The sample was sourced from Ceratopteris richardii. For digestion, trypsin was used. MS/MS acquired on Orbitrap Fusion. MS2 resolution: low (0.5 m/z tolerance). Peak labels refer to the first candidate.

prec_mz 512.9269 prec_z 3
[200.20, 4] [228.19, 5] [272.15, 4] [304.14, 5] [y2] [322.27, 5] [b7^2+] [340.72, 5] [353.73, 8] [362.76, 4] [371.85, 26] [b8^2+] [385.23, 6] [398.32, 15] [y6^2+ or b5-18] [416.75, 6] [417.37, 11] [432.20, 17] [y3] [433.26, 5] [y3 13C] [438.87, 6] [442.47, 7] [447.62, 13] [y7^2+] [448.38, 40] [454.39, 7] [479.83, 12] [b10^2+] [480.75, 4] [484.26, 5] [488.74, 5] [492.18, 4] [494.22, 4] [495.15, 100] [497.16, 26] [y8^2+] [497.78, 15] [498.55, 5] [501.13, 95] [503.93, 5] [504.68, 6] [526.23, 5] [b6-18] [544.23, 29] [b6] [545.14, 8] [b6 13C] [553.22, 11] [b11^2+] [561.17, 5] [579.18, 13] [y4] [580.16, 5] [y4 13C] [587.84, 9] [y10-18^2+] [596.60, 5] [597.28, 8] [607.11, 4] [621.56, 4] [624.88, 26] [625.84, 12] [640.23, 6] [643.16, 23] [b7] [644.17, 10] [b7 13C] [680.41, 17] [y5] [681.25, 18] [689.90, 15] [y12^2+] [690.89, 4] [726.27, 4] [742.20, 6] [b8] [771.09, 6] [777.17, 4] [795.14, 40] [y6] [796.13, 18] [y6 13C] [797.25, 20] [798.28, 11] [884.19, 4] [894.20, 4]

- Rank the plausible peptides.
    ASSVAQVVDTFQER: 99%